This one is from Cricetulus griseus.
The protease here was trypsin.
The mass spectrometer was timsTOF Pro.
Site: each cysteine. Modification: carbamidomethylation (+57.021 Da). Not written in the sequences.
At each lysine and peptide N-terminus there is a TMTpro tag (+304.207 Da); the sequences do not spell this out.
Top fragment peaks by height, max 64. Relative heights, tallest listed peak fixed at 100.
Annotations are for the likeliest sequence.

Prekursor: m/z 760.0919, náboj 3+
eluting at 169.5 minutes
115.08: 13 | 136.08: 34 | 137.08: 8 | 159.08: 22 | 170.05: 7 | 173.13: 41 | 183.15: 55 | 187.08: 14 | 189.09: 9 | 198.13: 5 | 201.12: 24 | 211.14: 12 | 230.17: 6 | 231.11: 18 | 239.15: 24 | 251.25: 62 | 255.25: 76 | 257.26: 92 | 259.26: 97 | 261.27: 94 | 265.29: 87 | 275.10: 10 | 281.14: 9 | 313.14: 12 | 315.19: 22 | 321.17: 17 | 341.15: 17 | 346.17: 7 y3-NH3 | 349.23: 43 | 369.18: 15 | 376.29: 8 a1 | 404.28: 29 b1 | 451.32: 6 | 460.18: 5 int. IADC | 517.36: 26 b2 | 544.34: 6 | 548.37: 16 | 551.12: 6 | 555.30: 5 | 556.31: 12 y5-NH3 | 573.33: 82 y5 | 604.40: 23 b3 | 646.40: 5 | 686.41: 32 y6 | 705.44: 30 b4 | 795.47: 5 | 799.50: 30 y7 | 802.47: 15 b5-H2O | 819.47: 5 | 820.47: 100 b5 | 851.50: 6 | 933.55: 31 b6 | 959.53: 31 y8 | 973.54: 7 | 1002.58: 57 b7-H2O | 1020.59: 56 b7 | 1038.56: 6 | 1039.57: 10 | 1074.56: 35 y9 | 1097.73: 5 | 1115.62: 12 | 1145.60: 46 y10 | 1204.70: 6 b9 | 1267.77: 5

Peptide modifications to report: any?
Nope.

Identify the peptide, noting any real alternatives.
VISTDLSIADCLLPITSR
Match confidence: 0.99

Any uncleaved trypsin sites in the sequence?
The peptide contains none.

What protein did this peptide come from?
Nucleoporin NUP188 (LOC100753702, A0A8C2MUP0), residues 640 to 657; the same sequence is also encoded elsewhere (other genes: 1).